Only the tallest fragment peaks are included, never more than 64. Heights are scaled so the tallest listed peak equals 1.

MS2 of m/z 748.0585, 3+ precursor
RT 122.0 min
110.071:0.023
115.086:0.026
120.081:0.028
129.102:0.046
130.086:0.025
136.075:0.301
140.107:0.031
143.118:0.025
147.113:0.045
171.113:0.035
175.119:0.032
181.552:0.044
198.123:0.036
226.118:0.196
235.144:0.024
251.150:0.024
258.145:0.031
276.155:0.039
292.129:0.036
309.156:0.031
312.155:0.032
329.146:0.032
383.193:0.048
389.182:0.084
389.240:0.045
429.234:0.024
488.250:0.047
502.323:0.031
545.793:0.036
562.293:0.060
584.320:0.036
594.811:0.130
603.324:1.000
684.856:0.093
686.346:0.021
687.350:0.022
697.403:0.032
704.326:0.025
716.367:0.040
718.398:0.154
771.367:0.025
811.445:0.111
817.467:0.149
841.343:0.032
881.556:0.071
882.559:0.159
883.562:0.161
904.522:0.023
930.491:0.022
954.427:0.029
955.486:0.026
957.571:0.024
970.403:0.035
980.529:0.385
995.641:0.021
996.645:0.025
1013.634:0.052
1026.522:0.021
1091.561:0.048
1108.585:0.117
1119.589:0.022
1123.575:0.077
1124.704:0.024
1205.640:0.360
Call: VAIHYINPPNPAK[Propionyl]DNFTFK
Est. probability: 75%
Alternative assignments: none of these (25%)
Matched peaks:
imm(Y) 136.075
b7 811.445
y9 1123.575
y9++ 562.293
y1-H2O 129.102
y1 147.113
y12++ 716.367
b5 584.320
b2 171.113
b6 697.403
imm(F) 120.081
y7 955.486
y1-NH3 130.086
y6 771.367
a2 143.118
imm(H) 110.071
b10 1119.589
y8 1026.522

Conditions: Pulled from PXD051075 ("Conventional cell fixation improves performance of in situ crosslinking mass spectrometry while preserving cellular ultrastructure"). Organisms in this study: Escherichia coli and Homo sapiens. The study tests whether pre-fixing cells with 4% formaldehyde, optionally followed by Triton X-100 permeabilization, preserves cell structure and improves in situ protein labeling and crosslinking for crosslinking mass spectrometry. These runs are monovalent NHS-ester labeling experiments in A549 lung carcinoma cells, comparing live cells with formaldehyde-fixed and fixed plus permeabilized cells, to measure the percent of the proteome labeled. Sample details: strain: A549; material: cells; treatment: 4% formaldehyde fixation; dose: 1 mM labeling reagent; time: 30 min labeling; medium: Ham's F-12K with 10% FBS. Proteolysis was carried out with trypsin. MS instrument: Orbitrap Eclipse | fragmentation: HCD.